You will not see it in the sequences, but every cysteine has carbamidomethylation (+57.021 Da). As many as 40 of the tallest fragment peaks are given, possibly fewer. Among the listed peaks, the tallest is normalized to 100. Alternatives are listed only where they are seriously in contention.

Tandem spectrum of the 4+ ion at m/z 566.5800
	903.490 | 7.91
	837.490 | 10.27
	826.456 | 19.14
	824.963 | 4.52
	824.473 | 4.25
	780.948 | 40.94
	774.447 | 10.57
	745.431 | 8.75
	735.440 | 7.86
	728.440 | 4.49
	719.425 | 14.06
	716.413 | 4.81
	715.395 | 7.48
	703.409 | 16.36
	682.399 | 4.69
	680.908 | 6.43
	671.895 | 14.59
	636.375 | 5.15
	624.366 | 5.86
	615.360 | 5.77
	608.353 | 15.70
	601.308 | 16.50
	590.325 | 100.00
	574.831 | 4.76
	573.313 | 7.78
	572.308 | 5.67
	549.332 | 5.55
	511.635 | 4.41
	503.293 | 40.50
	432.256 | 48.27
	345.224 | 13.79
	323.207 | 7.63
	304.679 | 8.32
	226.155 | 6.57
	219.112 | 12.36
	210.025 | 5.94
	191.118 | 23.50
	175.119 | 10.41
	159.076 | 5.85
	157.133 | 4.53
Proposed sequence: FAPREPKPPKVLEALSASGLR
Match confidence: 0.99
Other contenders: none
Calculated monoisotopic mass: 2262.2848 Da
Share of listed intensity explained: 84%
Fragment ions: 159.076 internal SA, 175.119 y1, 191.118 a2, 219.112 b2, 226.155 internal PK, 323.207 internal PKP, 345.224 y3, 432.256 y4, 503.293 y5, 573.313 a5, 574.831 b10^2+, 590.325 y6, 601.308 b5, 608.353 internal PREPK, 615.360 b11-H2O^2+, 624.366 b11^2+, 680.908 b12^2+, 682.399 y19^3+, 703.409 y7, 719.425 y14^2+, 745.431 b13^2+, 774.447 y8, 780.948 b14^2+, 826.456 b7, 837.490 b15^2+, 903.490 y9

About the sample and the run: The protein sample was treated with trypsin for digestion. Source instrument: Q Exactive.